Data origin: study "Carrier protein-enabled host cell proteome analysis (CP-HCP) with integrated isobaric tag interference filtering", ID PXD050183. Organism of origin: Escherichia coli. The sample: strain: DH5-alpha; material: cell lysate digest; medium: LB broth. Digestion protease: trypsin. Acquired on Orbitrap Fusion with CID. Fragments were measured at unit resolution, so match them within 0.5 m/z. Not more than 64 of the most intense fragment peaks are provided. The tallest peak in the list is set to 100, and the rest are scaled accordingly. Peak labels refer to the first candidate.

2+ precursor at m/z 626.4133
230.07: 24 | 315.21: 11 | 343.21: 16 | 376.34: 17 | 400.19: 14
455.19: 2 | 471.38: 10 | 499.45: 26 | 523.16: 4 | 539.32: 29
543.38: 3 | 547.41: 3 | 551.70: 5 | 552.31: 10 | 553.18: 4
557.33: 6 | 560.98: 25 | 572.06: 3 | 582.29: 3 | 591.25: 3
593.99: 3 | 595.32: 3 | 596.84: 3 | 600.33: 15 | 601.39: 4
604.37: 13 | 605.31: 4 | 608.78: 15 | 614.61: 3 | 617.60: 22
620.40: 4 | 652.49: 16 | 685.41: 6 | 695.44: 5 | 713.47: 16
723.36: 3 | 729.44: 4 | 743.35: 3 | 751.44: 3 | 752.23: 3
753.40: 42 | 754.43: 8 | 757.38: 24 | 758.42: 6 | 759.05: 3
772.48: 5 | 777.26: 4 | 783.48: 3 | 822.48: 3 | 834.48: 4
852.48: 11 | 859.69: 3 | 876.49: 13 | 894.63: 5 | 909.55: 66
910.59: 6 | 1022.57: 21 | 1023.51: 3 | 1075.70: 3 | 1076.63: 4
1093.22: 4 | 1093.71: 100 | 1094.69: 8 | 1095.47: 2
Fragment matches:
ion	m/z
y1 +K(+229.16)	376.34
y2 +Y	539.32
y3 +I	652.49
y4 +T	753.40
y5 +V	852.48
y6 +G	909.55
b1 +(+229.16)-I	343.21
b2 +G	400.19
b3 +V	499.45
b4 +T	600.33
b5 +I	713.47
b6 +Y	876.49
y5-H2O	834.48
b4-H2O	582.29
b5-H2O	695.44
a1	315.21
a3	471.38
a5	685.41
precursor-H2O++	617.60
b4 iso1	601.39
y4 iso1	754.43
y6 iso1	910.59
Rank 1: (+229.16)-IGVTIYK(+229.16)
ID confidence: 99%
Other candidates: nothing close
Modified residues: a TMT 6/10/11-plex tag on the N-terminus and a TMT 6/10/11-plex tag on K7
Matched intensity: 50%
Bonds covered: 6 of 6
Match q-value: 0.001
Species: Escherichia coli
Measured neutral mass: 1250.812 Da
Residues whose order the peaks leave open: none